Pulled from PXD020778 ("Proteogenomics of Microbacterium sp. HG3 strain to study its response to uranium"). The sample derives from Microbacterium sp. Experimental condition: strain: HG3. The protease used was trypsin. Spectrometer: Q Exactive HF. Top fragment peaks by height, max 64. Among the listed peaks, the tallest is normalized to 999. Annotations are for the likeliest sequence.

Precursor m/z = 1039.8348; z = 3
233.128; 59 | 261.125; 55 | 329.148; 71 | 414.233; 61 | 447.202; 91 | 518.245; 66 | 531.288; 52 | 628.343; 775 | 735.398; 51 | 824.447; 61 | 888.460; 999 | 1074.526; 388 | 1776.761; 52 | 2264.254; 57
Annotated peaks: 233.13 -> int PY-CO | 261.13 -> int PY | 329.15 -> int AEGA | 447.20 -> int PYW | 531.29 -> y5 | 628.34 -> y6 | 735.40 -> b8-H2O | 824.45 -> b9 | 888.46 -> y8 | 1074.53 -> y9
Match: IAEGAPTIAPYWAGPDSC[+57.0215]SVWPYPPTGTR 0.60
Observed mass: 3116.483 Da